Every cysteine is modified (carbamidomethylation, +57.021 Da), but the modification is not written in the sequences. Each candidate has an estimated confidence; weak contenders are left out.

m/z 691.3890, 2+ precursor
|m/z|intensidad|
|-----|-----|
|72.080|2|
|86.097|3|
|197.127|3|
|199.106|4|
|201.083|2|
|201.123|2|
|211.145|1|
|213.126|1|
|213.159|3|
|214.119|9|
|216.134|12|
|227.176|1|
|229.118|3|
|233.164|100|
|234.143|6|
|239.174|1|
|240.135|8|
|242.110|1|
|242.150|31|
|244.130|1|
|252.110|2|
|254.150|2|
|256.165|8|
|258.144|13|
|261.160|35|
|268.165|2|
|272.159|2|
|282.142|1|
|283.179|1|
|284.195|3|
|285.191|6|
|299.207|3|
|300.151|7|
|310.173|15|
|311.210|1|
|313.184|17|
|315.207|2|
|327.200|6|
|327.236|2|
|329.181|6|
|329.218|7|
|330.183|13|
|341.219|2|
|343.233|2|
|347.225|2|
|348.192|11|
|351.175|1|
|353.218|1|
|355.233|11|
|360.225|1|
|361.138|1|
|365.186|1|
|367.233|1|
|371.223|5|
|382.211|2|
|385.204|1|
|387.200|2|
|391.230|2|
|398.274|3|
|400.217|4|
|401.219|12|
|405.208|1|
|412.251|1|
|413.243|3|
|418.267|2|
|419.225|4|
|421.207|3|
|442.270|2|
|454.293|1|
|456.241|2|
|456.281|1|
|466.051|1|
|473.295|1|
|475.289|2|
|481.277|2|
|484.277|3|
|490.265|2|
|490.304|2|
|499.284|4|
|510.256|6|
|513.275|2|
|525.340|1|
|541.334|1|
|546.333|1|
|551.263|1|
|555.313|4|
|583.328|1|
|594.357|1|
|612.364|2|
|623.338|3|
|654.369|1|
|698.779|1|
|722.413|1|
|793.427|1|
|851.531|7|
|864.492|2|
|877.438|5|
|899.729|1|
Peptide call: FLSAVAAVLAEKY, 99%
Modified residues: none | Calculated mass: 1380.7653 Da | Precursor error: -1.3 ppm | Bond coverage: 8 of 12 | Measured neutral mass: 1380.763 Da | Specificity: one end was not made by the enzyme | Residues whose order the peaks leave open: F1-L2, A10-E11, K12-Y13
Peak labels: y2 at 310.173; y4 at 510.256; y5 at 623.338; y6 at 722.413; y8 at 864.492; b2 at 261.160; b3 at 348.192; b4 at 419.225; y3-H2O at 421.207; b3-H2O at 330.183; b4-H2O at 401.219; a2 at 233.164; internal LS at 201.123; internal VL at 213.159; internal EK-H2O at 240.135; internal AVA at 242.150; internal LSA-H2O at 254.150; internal EK at 258.144; internal LSA at 272.159; internal AVL at 284.195; internal AEK at 329.181; internal VAAV at 341.219; internal AAVL at 355.233; internal VLAE at 413.243; imm V at 72.080; imm L/I at 86.097

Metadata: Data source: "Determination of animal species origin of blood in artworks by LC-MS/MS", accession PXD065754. Sample details: extract: tryptic peptide digest. Peptides were generated by digestion with trypsin. Measured on timsTOF HT.